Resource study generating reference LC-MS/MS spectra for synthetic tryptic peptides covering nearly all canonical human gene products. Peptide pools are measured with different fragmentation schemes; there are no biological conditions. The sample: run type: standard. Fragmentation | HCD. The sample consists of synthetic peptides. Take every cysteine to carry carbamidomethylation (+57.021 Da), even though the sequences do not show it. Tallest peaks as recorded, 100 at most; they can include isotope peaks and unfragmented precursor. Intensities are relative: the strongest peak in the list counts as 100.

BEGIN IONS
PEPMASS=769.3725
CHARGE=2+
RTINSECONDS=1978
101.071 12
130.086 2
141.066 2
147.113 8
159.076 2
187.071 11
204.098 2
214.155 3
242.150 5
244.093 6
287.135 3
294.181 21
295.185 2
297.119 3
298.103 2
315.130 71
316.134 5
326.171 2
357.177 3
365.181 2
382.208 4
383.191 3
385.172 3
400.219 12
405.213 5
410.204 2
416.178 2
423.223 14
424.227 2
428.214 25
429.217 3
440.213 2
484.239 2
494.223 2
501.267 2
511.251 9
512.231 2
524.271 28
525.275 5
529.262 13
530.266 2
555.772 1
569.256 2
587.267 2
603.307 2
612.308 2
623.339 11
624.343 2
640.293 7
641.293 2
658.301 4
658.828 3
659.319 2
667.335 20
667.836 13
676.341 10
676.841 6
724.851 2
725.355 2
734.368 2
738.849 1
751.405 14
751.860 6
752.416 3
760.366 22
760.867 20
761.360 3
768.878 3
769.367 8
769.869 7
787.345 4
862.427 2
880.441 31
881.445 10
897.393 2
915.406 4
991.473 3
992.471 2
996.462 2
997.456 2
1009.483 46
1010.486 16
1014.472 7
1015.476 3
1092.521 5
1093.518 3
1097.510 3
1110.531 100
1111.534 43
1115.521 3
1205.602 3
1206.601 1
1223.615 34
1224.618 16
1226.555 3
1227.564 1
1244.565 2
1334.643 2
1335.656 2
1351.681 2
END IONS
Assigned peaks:
ion	m/z
y9	1110.531
b3	315.130
y8	1009.483
y9+i	1111.534
y10	1223.615
y7	880.441
y4	524.271
b4	428.214
precursor-H2O^2	760.366
y2	294.181
y11-H2O^2	667.335
precursor-H2O^2+i	760.867
y10+i	1224.618
y8+i	1010.486
y3	423.223
y6	751.405
b5	529.262
y11-H2O^2+i	667.836
imm(Q)	101.071
a4	400.219
y5	623.339
b2	187.071
y11^2	676.341
y7+i	881.445
b5-H2O	511.251
precursor^2	769.367
y1	147.113
b9	1014.472
b6-H2O	640.293
precursor^2+i	769.869
internal-DQ	244.093
y11^2+i	676.841
b3+i	316.134
y4+i	525.275
y9-H2O	1092.521
y3-H2O	405.213
internal-QL	242.150
b8	915.406
b6	658.301
b7	787.345
a3	287.135
y10-H2O	1205.602
y9-H2O+i	1093.518
y8-H2O	991.473
internal-DQL	357.177
b9+i	1015.476
b4+i	429.217
b11-H2O	1226.555
internal-QL-CO	214.155
b3-H2O	297.119
b10-H2O	1097.510
b10	1115.521
y5+i	624.343
b9-H2O	996.462
a2	159.076
y11-NH3	1334.643
y1-NH3	130.086
b5+i	530.266
y3+i	424.227
b5-NH3	512.231
b4-H2O	410.204
y10^2	612.308
b3-NH3	298.103
a5	501.267
y12-H2O^2+i	725.355
b6-H2O+i	641.293
b11	1244.565
y7-H2O	862.427
y8-H2O+i	992.471
y12-H2O^2	724.851
y6-NH3	734.368
y11-NH3+i	1335.656
y10-H2O^2	603.307
y11	1351.681
b8-H2O	897.393
y2+i	295.185
b11-H2O+i	1227.564
y9^2	555.772
y10-H2O+i	1206.601
Call: ADQLTEEQVTEFK
Estimated confidence: 0.99
Formula: C66H104N16O26
Measured neutral mass: 1536.730 Da
Order not fixed by the main ion series: A1-D2